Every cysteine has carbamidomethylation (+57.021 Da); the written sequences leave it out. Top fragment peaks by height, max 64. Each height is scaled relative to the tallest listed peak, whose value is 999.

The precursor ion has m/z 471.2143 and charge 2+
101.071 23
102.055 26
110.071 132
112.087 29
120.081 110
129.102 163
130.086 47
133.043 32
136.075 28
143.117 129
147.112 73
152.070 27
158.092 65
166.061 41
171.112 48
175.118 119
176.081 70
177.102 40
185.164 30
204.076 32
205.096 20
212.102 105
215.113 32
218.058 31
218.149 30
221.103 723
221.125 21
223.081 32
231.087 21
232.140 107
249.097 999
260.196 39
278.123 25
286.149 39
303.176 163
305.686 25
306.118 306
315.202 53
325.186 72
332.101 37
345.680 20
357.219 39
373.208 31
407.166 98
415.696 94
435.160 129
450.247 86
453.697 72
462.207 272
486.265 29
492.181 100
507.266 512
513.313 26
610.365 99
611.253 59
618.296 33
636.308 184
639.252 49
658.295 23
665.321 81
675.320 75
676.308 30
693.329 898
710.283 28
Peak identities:
y1 +R	175.118
y2 +G	232.140
y3 +A	303.176
y4 +F	450.247
y5 +G	507.266
y6 +E	636.308
y7 +G	693.329
y8(2+) +H	415.696
b2 +[Gln->pyro-Glu]-QH	249.097
b3 +G	306.118
b4 +E	435.160
b5 +G	492.181
b6 +F	639.252
b7 +A	710.283
y1-NH3	158.092
y2-NH3	215.113
y3-NH3	286.149
y6-H2O	618.296
y7-H2O	675.320
y7-NH3	676.308
b2-H2O	231.087
a2	221.103
a3	278.123
a4	407.166
a6	611.253
p-H2O(2+)	462.207
internal GF-CO	177.102
internal GF	205.096
immonium Q	101.071
immonium E	102.055
immonium H	110.071
immonium R-NH3	112.087
immonium F	120.081
Call: [Gln->pyro-Glu]-QHGEGFAGR
P(correct): 99%
Mods: cyclisation to pyroglutamate on the N-terminus; Chemical formula: C40H56N14O13; Calculated mass: 940.4151 Da; Precursor error: -1.1 ppm; Backbone bonds with an ion: 8 of 8; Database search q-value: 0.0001; Neutral mass: 940.414 Da; Residues whose order the peaks leave open: none

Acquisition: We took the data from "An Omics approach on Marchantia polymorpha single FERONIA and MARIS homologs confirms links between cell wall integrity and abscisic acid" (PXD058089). Organism: Marchantia polymorpha. The sample: run type: fraction series; material: thallus with rhizoids; pooled conditions: Tak-1, Tak-2, Mpfer-1, Mpmri-1; extract: strong cation exchange fractionation; fraction: SCX fraction 7. For digestion, trypsin was used. Data were collected with HCD fragmentation on Q Exactive Plus.